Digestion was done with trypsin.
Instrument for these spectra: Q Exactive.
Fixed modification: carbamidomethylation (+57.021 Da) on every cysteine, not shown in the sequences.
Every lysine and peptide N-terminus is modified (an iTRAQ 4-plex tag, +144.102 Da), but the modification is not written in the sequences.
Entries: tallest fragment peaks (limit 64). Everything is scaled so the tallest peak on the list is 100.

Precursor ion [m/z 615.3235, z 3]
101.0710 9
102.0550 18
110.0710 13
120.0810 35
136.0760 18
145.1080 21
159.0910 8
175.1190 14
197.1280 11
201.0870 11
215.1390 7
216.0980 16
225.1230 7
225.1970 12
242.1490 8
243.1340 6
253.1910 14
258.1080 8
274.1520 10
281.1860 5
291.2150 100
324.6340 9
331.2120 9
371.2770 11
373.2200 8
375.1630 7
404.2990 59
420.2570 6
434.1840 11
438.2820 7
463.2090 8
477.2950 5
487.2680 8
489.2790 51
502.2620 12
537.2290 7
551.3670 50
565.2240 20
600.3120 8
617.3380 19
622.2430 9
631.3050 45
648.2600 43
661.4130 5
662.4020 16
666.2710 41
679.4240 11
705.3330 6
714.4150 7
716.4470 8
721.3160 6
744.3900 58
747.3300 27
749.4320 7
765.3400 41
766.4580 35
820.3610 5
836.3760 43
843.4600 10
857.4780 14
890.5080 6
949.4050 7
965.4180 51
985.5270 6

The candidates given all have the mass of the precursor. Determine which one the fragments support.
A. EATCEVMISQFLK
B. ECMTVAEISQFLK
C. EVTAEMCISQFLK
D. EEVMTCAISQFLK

B
b and y ions that find a matching peak: 7 for A, 12 for B, 8 for C and 8 for D.

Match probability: 0.99
Peaks accounted for:
101.07 → imm Q
102.06 → imm E
120.08 → imm F
145.11 → tag ion
201.09 → internal AE
215.14 → internal EI-28
216.10 → internal SQ
225.12 → internal EI-18
243.13 → internal EI
274.15 → b1
291.22 → y1
404.30 → y2
434.18 → b2
537.23 → a3
551.37 → y3
565.22 → b3
648.26 → b4-18
661.41 → y4-18
662.40 → y4-17
666.27 → b4
679.42 → y4
747.33 → b5-18
749.43 → y5-17
765.34 → b5
766.46 → y5
836.38 → b6
965.42 → b7